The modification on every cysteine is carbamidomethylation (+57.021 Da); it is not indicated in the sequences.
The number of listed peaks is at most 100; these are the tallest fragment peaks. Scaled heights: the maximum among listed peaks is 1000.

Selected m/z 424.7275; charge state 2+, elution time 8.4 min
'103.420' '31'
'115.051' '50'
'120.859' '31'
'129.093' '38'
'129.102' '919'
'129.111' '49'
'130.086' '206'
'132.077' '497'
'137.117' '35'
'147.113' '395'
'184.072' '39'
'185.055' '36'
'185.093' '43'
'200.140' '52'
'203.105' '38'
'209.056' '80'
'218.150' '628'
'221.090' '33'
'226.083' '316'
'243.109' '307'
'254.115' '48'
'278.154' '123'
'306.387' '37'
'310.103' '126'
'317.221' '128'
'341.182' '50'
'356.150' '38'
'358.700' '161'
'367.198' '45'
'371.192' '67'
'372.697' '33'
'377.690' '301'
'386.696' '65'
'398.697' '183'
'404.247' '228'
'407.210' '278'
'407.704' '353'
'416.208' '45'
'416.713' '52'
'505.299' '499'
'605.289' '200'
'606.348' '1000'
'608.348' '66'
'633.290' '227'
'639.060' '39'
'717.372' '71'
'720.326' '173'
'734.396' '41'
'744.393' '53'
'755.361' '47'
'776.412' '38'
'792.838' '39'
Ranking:
1. NQTTSVAK | very strong, 99%
Precursor error: +0.6 ppm | Share of listed intensity explained: 59% | Backbone bonds with an ion: 7 of 7 | Source protein: Nucleoporin p54 (NUP54, Q7Z3B4) | Precursor neutral mass: 847.440 Da | Order not shown by the fragments: none
Annotation:
y1-H2O	129.10
y1-NH3	130.09
y1	147.11
internal TT-H2O	185.09
y2-H2O	200.14
internal TT	203.11
y2	218.15
b2-NH3	226.08
b2	243.11
y3	317.22
y7-H2O²⁺	358.70
y4	404.25
precursor-NH3²⁺	416.21
y5	505.30
y6	606.35
y7-NH3	717.37
y7	734.40

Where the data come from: Sample species: Homo sapiens. Sample conditions: extract: whole proteome; method: triplex SILAC (light/medium/heavy), basic reversed-phase fractionation, Q Exactive; silac mix: light lenalidomide 1 uM, medium lenalidomide 10 uM, heavy DMSO; fraction: 04. Digestion of the proteins employed trypsin. The fragments were produced by HCD.